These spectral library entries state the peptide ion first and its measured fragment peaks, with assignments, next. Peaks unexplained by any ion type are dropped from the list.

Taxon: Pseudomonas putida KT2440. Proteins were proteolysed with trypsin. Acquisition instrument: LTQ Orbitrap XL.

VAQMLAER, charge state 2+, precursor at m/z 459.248
72.081   62 = immonium V
84.045   7 = immonium E-H2O
86.097   100 = immonium L/I
101.071   17 = immonium Q
104.053   6 = immonium M
143.118   22 = a2
171.113   11 = b2
175.119   24 = y1
365.189   15 = y6-H2O++
373.189   16 = internal-QML
375.197   9 = y3
488.281   13 = y4
619.322   19 = y5
747.376   11 = y6
818.411   3 = y7
Estimated confidence: confident